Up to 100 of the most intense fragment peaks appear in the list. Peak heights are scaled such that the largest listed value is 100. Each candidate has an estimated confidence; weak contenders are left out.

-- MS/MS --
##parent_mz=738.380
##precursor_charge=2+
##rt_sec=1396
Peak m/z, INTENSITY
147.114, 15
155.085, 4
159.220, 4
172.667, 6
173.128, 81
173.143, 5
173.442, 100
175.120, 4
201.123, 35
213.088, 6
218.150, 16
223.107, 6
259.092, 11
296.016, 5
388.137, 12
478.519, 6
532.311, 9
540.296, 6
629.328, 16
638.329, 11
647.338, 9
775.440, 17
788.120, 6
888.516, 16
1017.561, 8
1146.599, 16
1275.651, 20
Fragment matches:
- y1 +K, 147.114
- y2 +A, 218.150
- y5 +NSL, 532.311
- y6 +D, 647.338
- y7 +K, 775.440
- y8 +L, 888.516
- y9 +E, 1017.561
- y10 +E, 1146.599
- y11 +E, 1275.651
- y11++, 638.329
- b2 +TV, 201.123
- y6-H2O, 629.328
- a2, 173.128
- internal EE, 259.092
- internal EEE, 388.137
Potential peptides:
- TVEEELKDNSLAK (confidence 99%)
PTMs: none; Chemical formula: C62H106N16O25; Bonds covered: 9 of 12; Protein's organism: Clostridioides difficile; Measured neutral mass: 1474.745 Da

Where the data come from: Sample origin: Clostridioides difficile 630. The sample: strain: 630; material: cell lysate; extract: RNA-bait pull-down eluate (streptavidin beads). The digest was prepared with trypsin. Setup: Orbitrap Fusion, HCD.